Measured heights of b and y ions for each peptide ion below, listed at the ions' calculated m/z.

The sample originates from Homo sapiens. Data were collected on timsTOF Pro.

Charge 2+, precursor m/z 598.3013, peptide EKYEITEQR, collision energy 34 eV
303.178,542 <y2>
421.208,448 <b3>
432.220,333 <y3>
533.268,567 <y4>
550.251,308 <b4>
646.352,1000 <y5>
663.335,284 <b5>
775.394,826 <y6>
938.458,727 <y7>

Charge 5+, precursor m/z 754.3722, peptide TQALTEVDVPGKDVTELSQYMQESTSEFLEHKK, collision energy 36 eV
301.151,965 <b3>
412.267,469 <y3>
414.235,823 <b4>
541.309,319 <y4>
644.325,814 <b6>
654.393,203 <y5>
667.833,540 <y11^2+>
677.846,1000 <b13^2+>
727.380,80 <b14^2+>
797.383,929 <y13^2+>
801.462,487 <y6>
842.425,991 <b16^2+>
858.420,425 <b8>
878.914,434 <y14^2+>
942.483,850 <b18^2+>
942.943,80 <y15^2+>
957.489,664 <b9>
986.459,584 <y16^2+>
1017.536,203 <y8>
1043.001,841 <y17^2+>
1054.542,230 <b10>
1118.584,708 <y9>
1205.616,80 <y10>
1334.659,292 <y11>

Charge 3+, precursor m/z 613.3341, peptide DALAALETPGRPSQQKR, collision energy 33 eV
442.230,630 <b5>
642.344,1000 <y11^2+>
698.886,992 <y12^2+>
734.405,815 <y13^2+>
743.416,563 <y6>
769.924,639 <y14^2+>
826.466,723 <y15^2+>

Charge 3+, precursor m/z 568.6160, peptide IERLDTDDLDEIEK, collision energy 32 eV
276.155,236 <y2>
399.235,703 <b3>
512.319,338 <b4>
518.282,628 <y4>
593.783,642 <b10^2+>
627.346,514 <b5>
633.309,541 <y5>
728.394,547 <b6>
731.357,602 <y12^2+>
746.393,480 <y6>
795.878,716 <y13^2+>
861.420,432 <y7>
958.448,1000 <b8>
1077.495,541 <y9>

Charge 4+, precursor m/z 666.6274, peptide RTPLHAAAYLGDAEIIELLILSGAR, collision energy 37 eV
374.217,379 <b7^2+>
390.210,575 <y4>
468.293,477 <b4>
503.294,203 <y5>
576.320,804 <b11^2+>
616.378,595 <y6>
633.833,660 <b12^2+>
669.352,784 <b13^2+>
729.462,327 <y7>
733.873,1000 <b14^2+>
790.415,471 <b15^2+>
818.463,386 <b8>
842.546,150 <y8>
846.957,542 <b16^2+>
911.478,641 <b17^2+>
971.588,327 <y9>
1197.757,379 <y11>
1266.659,359 <b12>

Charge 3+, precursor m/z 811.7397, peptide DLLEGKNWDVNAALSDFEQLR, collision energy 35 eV
288.203,567 <y2>
342.202,379 <b3>
447.719,504 <y7^2+>
471.245,174 <b4>
545.304,362 <y4>
585.793,281 <b10^2+>
642.815,1000 <b11^2+>
678.333,487 <b12^2+>
692.373,312 <y5>
713.852,428 <b13^2+>
770.394,89 <b14^2+>
770.404,594 <b7>
807.400,223 <y6>
894.432,647 <y7>
956.484,348 <b8>
1007.516,308 <y8>
1071.510,228 <b9>
1073.508,317 <b19^2+>
1078.553,156 <y9>
1149.590,174 <y10>
1170.579,103 <b10>
1263.633,116 <y11>
1355.659,232 <b12>
1426.696,281 <b13>
1477.728,245 <y13>

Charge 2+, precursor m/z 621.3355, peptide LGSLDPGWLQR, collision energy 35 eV
303.178,506 <y2>
371.229,778 <b4>
416.262,620 <y3>
486.256,1000 <b5>
602.341,316 <y4>
659.362,367 <y5>
756.415,544 <y6>
871.442,316 <y7>
984.526,120 <y8>
1071.558,703 <y9>
1128.580,430 <y10>

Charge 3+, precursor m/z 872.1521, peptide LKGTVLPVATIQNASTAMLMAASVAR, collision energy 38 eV
246.156,1000 <y2>
355.234,456 <b7^2+>
432.257,578 <y4>
503.294,439 <y5>
574.331,605 <y6>
612.408,539 <b6>
668.403,594 <b13^2+>
703.922,350 <b14^2+>
705.371,505 <y7>
709.461,261 <b7>
747.438,683 <b15^2+>
761.379,428 <y15^2+>
797.962,622 <b16^2+>
808.529,328 <b8>
818.455,294 <y8>
833.480,672 <b17^2+>
949.496,395 <y9>
955.543,306 <b19^2+>
980.614,211 <b10>
1020.533,261 <y10>
1021.063,761 <b20^2+>
1093.698,256 <b11>
1121.581,211 <y11>
1208.613,472 <y12>
1221.757,367 <b12>
1393.693,272 <y14>

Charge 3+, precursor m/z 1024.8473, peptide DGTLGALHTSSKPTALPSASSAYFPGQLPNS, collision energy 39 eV
317.146,856 <y3>
387.187,81 <b4>
430.230,829 <y4>
515.246,1000 <b6>
615.310,729 <y6>
712.362,423 <y7>
866.437,721 <b9>
953.469,234 <b10>
1040.501,81 <b11>
1107.556,658 <b23^2+>
1181.090,423 <b24^2+>
1322.156,667 <b27^2+>
1378.698,729 <b28^2+>

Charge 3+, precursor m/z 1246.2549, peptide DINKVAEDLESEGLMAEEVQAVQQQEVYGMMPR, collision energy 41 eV
272.172,626 <y2>
403.212,402 <y3>
570.325,953 <b5>
591.274,617 <y5>
683.816,673 <y11^2+>
754.337,991 <y6>
768.869,851 <y13^2+>
853.406,523 <y7>
982.448,748 <y8>
1036.988,598 <b19^2+>
1186.070,962 <b22^2+>
1238.566,710 <y10>
1250.100,1000 <b23^2+>
1536.730,112 <y13>

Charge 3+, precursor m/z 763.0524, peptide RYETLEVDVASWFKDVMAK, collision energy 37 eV
349.190,362 <y3>
396.698,651 <b6^2+>
419.728,60 <y7^2+>
449.214,685 <b3>
503.746,685 <b8^2+>
512.768,174 <y8^2+>
553.280,550 <b9^2+>
563.286,624 <y5>
588.798,745 <b10^2+>
641.337,416 <y11^2+>
663.346,429 <b5>
691.381,396 <y6>
792.389,141 <b6>
838.449,456 <y7>
891.457,309 <b7>
919.971,778 <y16^2+>
920.449,141 <b15^2+>
969.983,1000 <b16^2+>
1006.484,993 <b8>
1024.528,383 <y8>
1071.022,638 <b18^2+>
1105.552,490 <b9>
1111.560,591 <y9>
1176.589,235 <b10>
1182.598,369 <y10>
1263.622,282 <b11>

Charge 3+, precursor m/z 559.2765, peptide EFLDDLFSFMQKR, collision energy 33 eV
431.272,1000 <y3>
562.313,565 <y4>
586.300,639 <y9^2+>
709.381,394 <y5>
796.413,385 <y6>
943.482,484 <y7>

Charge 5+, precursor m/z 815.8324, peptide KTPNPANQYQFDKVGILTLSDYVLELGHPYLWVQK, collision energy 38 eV
441.246,443 <b4>
507.754,563 <b9^2+>
535.793,699 <y8^2+>
560.319,366 <y4>
609.336,191 <b6>
741.909,623 <y12^2+>
791.443,454 <y13^2+>
816.412,519 <b14^2+>
851.437,454 <b8>
872.975,584 <y14^2+>
901.465,312 <b16^2+>
933.519,126 <y7>
974.004,1000 <y16^2+>
1008.531,306 <b18^2+>
1014.500,355 <b9>
1065.073,372 <b19^2+>
1081.070,158 <y18^2+>
1108.589,394 <b20^2+>
1127.600,344 <y9>
1166.103,301 <b21^2+>
1289.627,257 <b11>

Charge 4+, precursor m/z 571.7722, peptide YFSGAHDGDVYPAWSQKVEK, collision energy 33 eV
252.163,68 <y4^2+>
375.224,631 <y3>
503.319,669 <y4>
618.325,1000 <y10^2+>
631.377,602 <y5>
663.289,819 <b6>
718.409,594 <y6>
904.489,474 <y7>
950.364,579 <b9>
975.526,496 <y8>
1049.432,511 <b10>
1072.579,684 <y9>
1566.665,68 <b14>